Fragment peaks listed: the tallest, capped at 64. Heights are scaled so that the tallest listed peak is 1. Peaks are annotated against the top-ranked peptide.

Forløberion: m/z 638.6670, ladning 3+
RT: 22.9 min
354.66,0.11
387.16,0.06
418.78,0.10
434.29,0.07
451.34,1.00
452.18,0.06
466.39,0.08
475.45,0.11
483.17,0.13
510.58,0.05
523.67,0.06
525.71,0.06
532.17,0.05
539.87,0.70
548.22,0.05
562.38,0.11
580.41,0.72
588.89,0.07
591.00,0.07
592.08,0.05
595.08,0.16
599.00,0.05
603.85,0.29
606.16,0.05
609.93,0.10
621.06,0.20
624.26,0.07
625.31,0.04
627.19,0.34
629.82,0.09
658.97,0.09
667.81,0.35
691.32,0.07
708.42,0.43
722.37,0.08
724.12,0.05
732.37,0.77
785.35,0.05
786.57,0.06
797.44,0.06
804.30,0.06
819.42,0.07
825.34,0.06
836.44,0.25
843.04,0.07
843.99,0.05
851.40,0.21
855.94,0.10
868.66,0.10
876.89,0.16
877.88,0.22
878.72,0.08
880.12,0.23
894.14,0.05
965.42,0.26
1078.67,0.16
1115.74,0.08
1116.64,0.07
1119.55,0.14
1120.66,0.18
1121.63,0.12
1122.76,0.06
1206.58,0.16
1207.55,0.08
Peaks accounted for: 451.34: y1 | 732.37: b9²⁺ | 580.41: y2 | 539.87: b6²⁺ | 708.42: y3 | 667.81: b8²⁺ | 603.85: b7²⁺ | 965.42: b5 | 836.44: y4 | 851.40: b4 | 1206.58: b7 | 1078.67: b6 | 483.17: b5²⁺ | 475.45: y5²⁺ | 354.66: y3²⁺ | 562.38: b2 or y2-H2O | 418.78: y4²⁺ | 658.97: b8-H2O²⁺ | 466.39: y5-H2O²⁺ | 1207.55: b7 13C | 722.37: b3 | 819.42: y4-NH3 | 452.18: y1 13C
Ranked matches:
1) [TMTpro]-EQC[Carbamidomethyl]ENLQQEK[TMTpro] | 0.99
Modified residues: a TMTpro tag on the N-terminus, carbamidomethylation on C3 and a TMTpro tag on K10 | Precursor mass error: -0.9 ppm | Share of listed intensity explained: 62% | Bonds covered: 7 of 9 | Protein's organism: Homo sapiens | Precursor neutral mass: 1912.979 Da | Order not shown by the fragments: E1-C3

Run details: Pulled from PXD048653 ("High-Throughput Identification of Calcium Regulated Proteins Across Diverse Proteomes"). The biological material was derived from Homo sapiens. Recorded for this sample: strain: HEK293T; material: cell lysate, soluble fraction after heating; treatment: thermal gradient 42-62 °C (PISA); fraction: 3. Digestion of the proteins employed trypsin. Instrument used: Orbitrap Eclipse. Fragmentation used: CID. MS2 resolution: low (0.5 m/z tolerance).